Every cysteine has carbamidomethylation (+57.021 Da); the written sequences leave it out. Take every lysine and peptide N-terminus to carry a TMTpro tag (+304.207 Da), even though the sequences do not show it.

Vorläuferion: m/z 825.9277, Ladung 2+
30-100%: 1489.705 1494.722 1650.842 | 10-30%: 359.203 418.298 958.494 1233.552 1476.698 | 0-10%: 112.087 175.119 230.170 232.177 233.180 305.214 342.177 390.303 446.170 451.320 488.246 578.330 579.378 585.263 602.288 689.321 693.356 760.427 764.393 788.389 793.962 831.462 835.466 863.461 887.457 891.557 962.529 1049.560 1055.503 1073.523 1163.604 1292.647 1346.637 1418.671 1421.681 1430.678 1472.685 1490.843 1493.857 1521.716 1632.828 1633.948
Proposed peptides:
1. ICDAVVSNEPSR (0.99)
Mass error: +2.5 ppm | Protein match: A-kinase anchor protein 12 isoform X1 (AKAP12, A0A9F3QTQ0) | Protein positions: 1714-1725 | Species: Python bivittatus | Precursor neutral mass: 1649.841 Da | Residues whose order the peaks leave open: P10-S11
Matched peaks:
- imm(R-NH3), 112.087
- y1, 175.119
- tag ion, 305.214
- y3-NH3, 342.177
- y3, 359.203
- a1, 390.303
- b1, 418.298
- internal-CDAV, 446.170
- y4, 488.246
- b2, 578.330
- y5-NH3, 585.263
- y5, 602.288
- y6, 689.321
- b3, 693.356
- b4, 764.393
- y7, 788.389
- a5, 835.466
- b5, 863.461
- y8, 887.457
- y9, 958.494
- b6, 962.529
- b7, 1049.560
- y10-H2O, 1055.503
- y10, 1073.523
- b8, 1163.604
- y11, 1233.552
- b9, 1292.647
- precursor, 1650.842

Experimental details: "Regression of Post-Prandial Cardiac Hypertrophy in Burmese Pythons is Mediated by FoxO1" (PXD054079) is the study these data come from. Sample: Python bivittatus. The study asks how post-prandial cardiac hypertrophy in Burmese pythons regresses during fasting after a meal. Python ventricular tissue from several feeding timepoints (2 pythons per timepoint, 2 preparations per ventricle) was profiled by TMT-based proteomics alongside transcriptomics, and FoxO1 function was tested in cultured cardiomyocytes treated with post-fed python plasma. The sample: material: heart ventricle tissue; mixed: pooled feeding timepoints (TMT multiplex). Digestion protease: trypsin. Instrument of acquisition: Q Exactive HF-X. Peaks come from MaxQuant's processed lists, in which most multiply charged fragments are given as 1+.